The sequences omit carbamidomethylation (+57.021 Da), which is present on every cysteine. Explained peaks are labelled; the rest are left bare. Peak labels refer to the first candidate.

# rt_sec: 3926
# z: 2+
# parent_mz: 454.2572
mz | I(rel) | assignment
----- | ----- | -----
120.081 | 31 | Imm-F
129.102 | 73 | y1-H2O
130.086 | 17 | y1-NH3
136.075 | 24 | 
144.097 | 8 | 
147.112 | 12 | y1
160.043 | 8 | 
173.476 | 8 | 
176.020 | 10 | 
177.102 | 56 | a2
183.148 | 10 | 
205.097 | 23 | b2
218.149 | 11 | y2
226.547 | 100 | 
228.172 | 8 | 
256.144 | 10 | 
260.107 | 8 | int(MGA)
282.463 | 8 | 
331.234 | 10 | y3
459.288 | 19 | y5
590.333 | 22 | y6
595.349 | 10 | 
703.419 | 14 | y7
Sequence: GFLMGALAK 99%
Chemical formula: C42H70N10O10S
Matched intensity: 59%
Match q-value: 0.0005
Taxon: Fervidobacterium changbaicum
Precursor neutral mass: 906.500 Da

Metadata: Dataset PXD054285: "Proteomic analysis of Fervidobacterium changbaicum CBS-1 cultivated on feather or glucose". The sample is from Fervidobacterium changbaicum. The proteins underwent trypsin digestion. MS used: Orbitrap Exploris 480.